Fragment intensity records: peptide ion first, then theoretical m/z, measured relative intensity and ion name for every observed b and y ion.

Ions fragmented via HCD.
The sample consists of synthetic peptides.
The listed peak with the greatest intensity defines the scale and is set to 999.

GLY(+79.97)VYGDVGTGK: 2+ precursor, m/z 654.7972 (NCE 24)
• [147.113, 40] (y1)
• [171.113, 180] (b2)
• [204.134, 70] (y2)
• [305.182, 50] (y3)
• [362.203, 180] (y4)
• [414.142, 959] (b3)
• [461.272, 180] (y5)
• [513.211, 539] (b4)
• [569.744, 80] (y10(2+))
• [576.299, 80] (y6)
• [626.286, 100] (y11(2+))
• [633.320, 749] (y7)
• [676.274, 220] (b5)
• [733.296, 30] (b6)
• [796.384, 999] (y8)
• [848.323, 60] (b7)
• [895.452, 549] (y9)
• [947.391, 80] (b8)
• [1004.412, 30] (b9)
• [1105.460, 20] (b10)
• [1138.482, 559] (y10)

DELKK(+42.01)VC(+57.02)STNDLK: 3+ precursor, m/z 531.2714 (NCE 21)
• [147.113, 20] (y1)
• [245.077, 280] (b2)
• [260.197, 90] (y2)
• [328.684, 30] (b5(2+))
• [339.177, 20] (y6(2+))
• [358.161, 30] (b3)
• [378.219, 80] (b6(2+))
• [419.192, 100] (y7(2+))
• [458.234, 110] (b7(2+))
• [468.726, 20] (y8(2+))
• [486.256, 10] (b4)
• [489.267, 40] (y4)
• [501.750, 20] (b8(2+))
• [553.779, 10] (y9(2+))
• [590.314, 80] (y5)
• [617.827, 300] (y10(2+))
• [656.361, 90] (b5)
• [666.809, 60] (b11(2+))
• [674.369, 999] (y11(2+))
• [677.346, 280] (y6)
• [738.890, 20] (y12(2+))
• [755.430, 130] (b6)
• [837.377, 240] (y7)
• [915.460, 20] (b7)
• [936.445, 10] (y8)

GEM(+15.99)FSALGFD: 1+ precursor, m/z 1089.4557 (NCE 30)
• [187.071, 110] (b2)
• [281.113, 170] (y2)
• [334.107, 999] (b3)
• [338.135, 90] (y3)
• [451.219, 130] (y4)
• [481.175, 200] (b4)
• [568.207, 140] (b5)
• [639.244, 370] (b6)
• [752.328, 160] (b7)
• [809.350, 130] (b8)

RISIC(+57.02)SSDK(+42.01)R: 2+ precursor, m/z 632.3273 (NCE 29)
• [175.119, 100] (y1)
• [270.192, 10] (b2)
• [345.224, 999] (y2)
• [470.309, 20] (b4)
• [630.339, 30] (b5)
• [717.371, 10] (b6)
• [794.346, 20] (y6)
• [804.403, 20] (b7)
• [907.430, 20] (y7)
• [919.430, 899] (b8)
• [994.462, 50] (y8)
• [1089.536, 60] (b9)
• [1107.546, 60] (y9)

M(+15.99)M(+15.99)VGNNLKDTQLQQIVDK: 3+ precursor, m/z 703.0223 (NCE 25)
• [147.113, 190] (y1)
• [262.140, 509] (y2)
• [295.078, 599] (b2)
• [361.208, 490] (y3)
• [365.708, 40] (y6(2+))
• [394.146, 280] (b3)
• [422.250, 40] (y7(2+))
• [451.168, 80] (b4)
• [460.720, 110] (b8(2+))
• [474.292, 230] (y4)
• [518.234, 260] (b9(2+))
• [536.803, 80] (y9(2+))
• [565.211, 170] (b5)
• [568.757, 130] (b10(2+))
• [602.351, 390] (y5)
• [632.787, 290] (b11(2+))
• [689.329, 210] (b12(2+))
• [730.409, 799] (y6)
• [753.358, 120] (b13(2+))
• [771.928, 110] (y13(2+))
• [817.387, 230] (b14(2+))
• [828.949, 160] (y14(2+))
• [843.493, 999] (y7)
• [857.460, 839] (y15(2+))
• [873.929, 160] (b15(2+))
• [906.994, 789] (y16(2+))
• [920.433, 130] (b8)
• [923.464, 110] (b16(2+))
• [971.552, 410] (y8)
• [980.512, 130] (y17(2+))
• [980.977, 140] (b17(2+))
• [1035.460, 140] (b9)
• [1072.600, 350] (y9)
• [1136.507, 60] (b10)
• [1187.627, 629] (y10)

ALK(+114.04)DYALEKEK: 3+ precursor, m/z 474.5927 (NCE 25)
• [147.113, 60] (y1)
• [185.128, 200] (b2)
• [276.155, 60] (y2)
• [323.692, 170] (y5(2+))
• [359.211, 70] (y6(2+))
• [388.701, 30] (b6(2+))
• [404.250, 120] (y3)
• [427.266, 80] (b3)
• [440.742, 180] (y7(2+))
• [498.256, 220] (y8(2+))
• [533.293, 390] (y4)
• [542.293, 90] (b4)
• [619.325, 999] (y9(2+))
• [638.333, 30] (b10(2+))
• [646.377, 460] (y5)
• [675.867, 230] (y10(2+))
• [705.357, 130] (b5)
• [717.414, 170] (y6)
• [776.394, 200] (b6)
• [880.477, 70] (y7)
• [995.504, 60] (y8)

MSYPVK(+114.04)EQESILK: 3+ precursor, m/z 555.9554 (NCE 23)
• [147.113, 50] (y1)
• [219.080, 130] (b2)
• [260.197, 30] (y2)
• [373.281, 10] (y3)
• [382.143, 50] (b3)
• [410.705, 30] (b6(2+))
• [460.313, 30] (y4)
• [475.226, 10] (b7(2+))
• [479.196, 20] (b4)
• [539.255, 10] (b8(2+))
• [544.801, 120] (y8(2+))
• [578.264, 40] (b5)
• [589.356, 80] (y5)
• [594.335, 40] (y9(2+))
• [642.862, 999] (y10(2+))
• [717.414, 60] (y6)
• [724.393, 509] (y11(2+))
• [760.377, 10] (b12(2+))
• [767.909, 450] (y12(2+))
• [820.402, 10] (b6)
• [846.457, 100] (y7)
• [1088.595, 20] (y8)
• [1284.716, 10] (y10)

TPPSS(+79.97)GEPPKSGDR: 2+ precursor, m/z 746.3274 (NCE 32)
• [175.119, 200] (y1)
• [199.108, 330] (b2)
• [296.160, 90] (b3)
• [434.199, 80] (y4)
• [695.804, 410] (y13(2+))
• [736.255, 90] (b7)
• [756.400, 999] (y7)
• [942.464, 150] (y9)
• [1109.462, 80] (y10)
• [1293.547, 200] (y12)

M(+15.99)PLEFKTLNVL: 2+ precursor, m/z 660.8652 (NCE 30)
• [132.102, 402] (y1)
• [231.170, 658] (y2)
• [245.095, 877] (b2)
• [358.180, 999] (b3)
• [487.222, 585] (b4)
• [488.762, 231] (b8(2+))
• [545.784, 305] (b9(2+))
• [595.318, 804] (b10(2+))
• [634.291, 219] (b5)
• [687.440, 231] (y6)
• [762.385, 256] (b6)
• [834.508, 755] (y7)
• [963.551, 816] (y8)
• [976.517, 426] (b8)
• [1076.635, 500] (y9)
• [1090.560, 390] (b9)
• [1173.688, 195] (y10)

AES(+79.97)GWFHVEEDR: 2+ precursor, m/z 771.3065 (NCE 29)
• [175.119, 410] (y1)
• [290.146, 270] (y2)
• [392.683, 80] (y6(2+))
• [419.188, 190] (y3)
• [466.217, 180] (y7(2+))
• [548.231, 509] (y4)
• [587.767, 549] (y9(2+))
• [647.299, 410] (y5)
• [671.267, 130] (y10(2+))
• [784.358, 819] (y6)
• [931.427, 999] (y7)
• [1174.528, 230] (y9)